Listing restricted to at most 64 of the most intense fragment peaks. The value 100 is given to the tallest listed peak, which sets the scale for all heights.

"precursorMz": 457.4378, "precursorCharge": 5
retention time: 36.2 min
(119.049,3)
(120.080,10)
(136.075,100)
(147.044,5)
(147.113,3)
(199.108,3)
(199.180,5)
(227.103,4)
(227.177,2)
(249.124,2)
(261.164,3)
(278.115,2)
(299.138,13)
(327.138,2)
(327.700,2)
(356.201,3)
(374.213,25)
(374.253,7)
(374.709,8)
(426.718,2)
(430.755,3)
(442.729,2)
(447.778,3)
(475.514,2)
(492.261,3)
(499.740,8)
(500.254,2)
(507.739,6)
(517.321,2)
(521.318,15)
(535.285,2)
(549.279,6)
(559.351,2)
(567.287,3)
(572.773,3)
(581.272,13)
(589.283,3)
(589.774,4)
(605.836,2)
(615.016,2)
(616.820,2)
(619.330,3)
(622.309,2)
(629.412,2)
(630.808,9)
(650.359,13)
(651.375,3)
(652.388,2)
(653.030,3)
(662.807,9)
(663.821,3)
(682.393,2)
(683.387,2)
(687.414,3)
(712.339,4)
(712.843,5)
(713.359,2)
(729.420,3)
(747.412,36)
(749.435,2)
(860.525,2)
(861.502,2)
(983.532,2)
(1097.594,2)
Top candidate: YYNSDVHRAAFVLPEFARK (confidence 0.99)
Formula: C106H155N29O28; Theoretical neutral mass: 2282.1596 Da; Error: -3.1 ppm; Cleavages seen: 9 of 18; Neutral mass: 2282.153 Da
Assignments: {"y1": 147.11, "y3": 374.25, "y4": 521.32, "y4^2": 261.16, "y5": 650.36, "y6": 747.41, "y6^2": 374.21, "y7^2": 430.76, "y17^3": 653.03, "b2": 327.14, "b10^2": 589.28, "b11^2": 662.81, "b12^2": 712.34, "a2": 299.14, "internal PE-28": 199.11, "internal PE": 227.10, "internal YN": 278.12, "imm F": 120.08, "imm Y": 136.08, "b12^2+i": 712.84}

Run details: The biological source of the sample is Homo sapiens. The proteins had been digested by trypsin. Peptides were fragmented with HCD.